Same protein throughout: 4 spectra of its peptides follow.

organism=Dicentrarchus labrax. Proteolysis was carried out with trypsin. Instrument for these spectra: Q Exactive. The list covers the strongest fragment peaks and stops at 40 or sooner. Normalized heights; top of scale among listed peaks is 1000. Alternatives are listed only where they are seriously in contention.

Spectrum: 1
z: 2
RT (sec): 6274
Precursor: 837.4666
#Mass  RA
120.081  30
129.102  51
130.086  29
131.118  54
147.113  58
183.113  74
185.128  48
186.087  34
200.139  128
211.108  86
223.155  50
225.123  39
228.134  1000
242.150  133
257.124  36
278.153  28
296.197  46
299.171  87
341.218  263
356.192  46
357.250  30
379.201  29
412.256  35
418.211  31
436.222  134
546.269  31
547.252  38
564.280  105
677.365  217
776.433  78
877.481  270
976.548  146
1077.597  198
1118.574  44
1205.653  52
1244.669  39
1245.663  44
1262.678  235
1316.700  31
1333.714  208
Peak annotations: 129.10 -> y1-H2O, 130.09 -> y1-NH3, 147.11 -> y1, 185.13 -> internal IA, 186.09 -> internal GQ, 200.14 -> a2, 211.11 -> b2-NH3, 228.13 -> b2, 242.15 -> internal LQ, 257.12 -> internal AGQ, 278.15 -> y2, 299.17 -> internal NIA, 341.22 -> b3, 356.19 -> internal NIAG, 379.20 -> y3, 412.26 -> b4, 418.21 -> y4-H2O, 436.22 -> y4, 546.27 -> y5-H2O, 547.25 -> y5-NH3, 564.28 -> y5, 677.37 -> y6, 776.43 -> y7, 877.48 -> y8, 976.55 -> y9, 1077.60 -> y10, 1205.65 -> y11, 1244.67 -> y12-H2O, 1245.66 -> y12-H2O M+1, 1262.68 -> y12, 1333.71 -> y13
Proposed peptide: INIAGQTVTVLQGTMK (confidence 99%)

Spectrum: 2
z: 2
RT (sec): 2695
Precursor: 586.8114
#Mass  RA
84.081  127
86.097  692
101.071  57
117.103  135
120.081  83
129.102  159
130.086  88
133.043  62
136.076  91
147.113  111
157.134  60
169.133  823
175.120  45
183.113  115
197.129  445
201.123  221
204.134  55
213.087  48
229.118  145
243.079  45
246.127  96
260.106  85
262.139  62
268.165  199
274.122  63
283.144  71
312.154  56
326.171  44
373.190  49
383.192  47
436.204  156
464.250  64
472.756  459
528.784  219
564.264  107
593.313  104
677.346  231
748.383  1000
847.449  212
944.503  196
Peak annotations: 84.08 -> Imm-K-NH3, 86.10 -> Imm-L/I, 101.07 -> Imm-Q, 129.10 -> y1-H2O, 130.09 -> y1-NH3, 147.11 -> y1, 169.13 -> internal PV-CO, 197.13 -> internal PV, 201.12 -> a2, 213.09 -> internal DP, 229.12 -> b2, 262.14 -> y2, 268.17 -> internal PVA, 274.12 -> y5-NH3(2+), 312.15 -> internal DPV, 326.17 -> b3, 383.19 -> internal DPVA, 436.20 -> y4, 472.76 -> y9(2+), 564.26 -> y5, 677.35 -> y6, 748.38 -> y7, 847.45 -> y8, 944.50 -> y9
Proposed peptide: IDPVALQSSDK (confidence 99%)

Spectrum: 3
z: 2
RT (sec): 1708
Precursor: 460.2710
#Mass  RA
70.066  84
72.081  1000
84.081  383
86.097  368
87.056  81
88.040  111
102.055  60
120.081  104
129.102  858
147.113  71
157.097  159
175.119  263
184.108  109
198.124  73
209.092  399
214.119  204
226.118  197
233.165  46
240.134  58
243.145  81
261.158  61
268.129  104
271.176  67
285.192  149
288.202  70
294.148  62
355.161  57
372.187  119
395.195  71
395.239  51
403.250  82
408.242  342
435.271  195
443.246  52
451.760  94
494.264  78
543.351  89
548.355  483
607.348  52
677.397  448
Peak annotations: 72.08 -> Imm-V, 84.08 -> Imm-K-NH3, 86.10 -> Imm-L/I, 129.10 -> a2, 147.11 -> y1, 157.10 -> b2, 214.12 -> b3, 294.15 -> y2, 395.20 -> y3, 494.26 -> y4, 543.35 -> y5-CH4SO, 607.35 -> y5
Proposed peptide: VGGVIVTM(+15.99)K (confidence 90%)
Likely co-fragmented peptide: NKEIFLR, 2+, precursor 460.27. Ions: 175.12 -> y1, 243.15 -> b2, 288.20 -> y2, 372.19 -> b3, 435.27 -> y3, 548.36 -> y4, 677.40 -> y5

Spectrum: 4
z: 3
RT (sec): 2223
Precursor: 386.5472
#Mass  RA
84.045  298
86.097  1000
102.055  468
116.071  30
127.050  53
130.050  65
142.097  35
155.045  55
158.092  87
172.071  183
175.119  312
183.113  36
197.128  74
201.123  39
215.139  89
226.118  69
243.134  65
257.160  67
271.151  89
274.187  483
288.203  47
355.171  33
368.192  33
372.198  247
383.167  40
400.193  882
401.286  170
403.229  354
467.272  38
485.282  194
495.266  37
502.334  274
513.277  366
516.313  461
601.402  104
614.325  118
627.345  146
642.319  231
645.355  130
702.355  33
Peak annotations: 84.05 -> Imm-E-H2O, 86.10 -> Imm-L/I, 102.06 -> Imm-E, 158.09 -> y1-NH3, 175.12 -> y1, 215.14 -> internal EL-CO, 243.13 -> internal EL, 257.16 -> y2-NH3, 271.15 -> b3, 274.19 -> y2, 372.20 -> a4, 383.17 -> b4-NH3, 400.19 -> b4, 403.23 -> y3, 485.28 -> a5, 495.27 -> b5-H2O, 513.28 -> b5, 516.31 -> y4, 614.33 -> a6, 627.35 -> y5-H2O, 642.32 -> b6, 645.36 -> y5
Proposed peptide: RGGELELEVR (confidence 99%)

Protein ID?
Phenazine biosynthesis like protein domain containing (LOC127351116, A0A8P4KPN2).

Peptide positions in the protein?
IDPVALQSSDK (183-193), VGGVIVTMK (197-205), RGGELELEVR (261-270), INIAGQTVTVLQGTMK (275-290).

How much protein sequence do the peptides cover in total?
Residue count: 46 covered of 291 total (16%).